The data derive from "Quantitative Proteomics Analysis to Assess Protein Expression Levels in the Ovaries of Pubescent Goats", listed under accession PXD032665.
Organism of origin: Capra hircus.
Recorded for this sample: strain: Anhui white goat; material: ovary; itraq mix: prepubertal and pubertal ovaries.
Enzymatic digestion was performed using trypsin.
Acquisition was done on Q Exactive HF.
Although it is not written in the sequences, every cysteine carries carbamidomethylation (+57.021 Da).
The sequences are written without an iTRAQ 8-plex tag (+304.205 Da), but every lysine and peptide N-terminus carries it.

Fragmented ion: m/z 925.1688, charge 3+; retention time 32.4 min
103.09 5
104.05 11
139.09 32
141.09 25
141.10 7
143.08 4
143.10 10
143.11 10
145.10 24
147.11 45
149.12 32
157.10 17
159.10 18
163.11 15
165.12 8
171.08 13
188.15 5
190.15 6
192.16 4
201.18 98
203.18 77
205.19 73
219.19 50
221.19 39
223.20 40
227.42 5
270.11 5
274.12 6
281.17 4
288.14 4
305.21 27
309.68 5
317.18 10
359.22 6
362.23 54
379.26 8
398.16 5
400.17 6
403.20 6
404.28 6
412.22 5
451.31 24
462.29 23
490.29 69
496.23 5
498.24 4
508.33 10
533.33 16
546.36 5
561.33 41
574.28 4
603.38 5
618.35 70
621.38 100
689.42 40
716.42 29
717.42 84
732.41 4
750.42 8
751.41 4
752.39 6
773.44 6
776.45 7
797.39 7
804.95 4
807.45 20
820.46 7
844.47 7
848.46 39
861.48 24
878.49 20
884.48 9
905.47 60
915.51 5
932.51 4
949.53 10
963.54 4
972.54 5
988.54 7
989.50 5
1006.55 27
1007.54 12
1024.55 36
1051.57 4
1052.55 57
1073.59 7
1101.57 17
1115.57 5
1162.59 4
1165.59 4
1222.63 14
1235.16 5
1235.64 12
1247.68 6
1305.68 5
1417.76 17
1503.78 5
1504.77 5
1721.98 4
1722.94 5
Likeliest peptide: GQAGVMGFP[+15.9949]GP[+15.9949]KGAAGEP[+15.9949]GK (0.90)
Mass error: -5.4 ppm; Bonds covered: 18 of 19; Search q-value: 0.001; Precursor neutral mass: 2772.485 Da; Residues the ladder does not order: P11-K12
What each peak is:
y1 +K: 451.31
y2 +G: 508.33
y3 +P[+15.9949]: 621.38
y4 +E: 750.42
y5 +G: 807.45
y6 +A: 878.49
y7 +A: 949.53
y8 +G: 1006.55
y10(2+) +P[+15.9949]K: 776.45
y11(2+) +G: 804.95
y12 +P[+15.9949]: 1721.98
y12(2+): 861.48
y14(2+) +GF: 963.54
b1 +G: 362.23
b2 +Q: 490.29
b3 +A: 561.33
b4 +G: 618.35
b5 +V: 717.42
b6 +M: 848.46
b7 +G: 905.47
b8 +F: 1052.55
b9 +P[+15.9949]: 1165.59
b10 +G: 1222.63
b12(2+) +P[+15.9949]K: 884.48
y4-H2O: 732.41
y7-NH3: 932.51
y8-H2O: 988.54
y8-NH3: 989.50
a2: 462.29
a3: 533.33
a5: 689.42
a6: 820.46
a8: 1024.55
int. AA: 143.08
int. GV: 157.10
int. P[+15.9949]G: 171.08
int. P[+15.9949]GP[+15.9949]K: 716.42
int. P[+15.9949]GP[+15.9949]KG: 773.44
immonium M: 104.05
intact tag: 305.21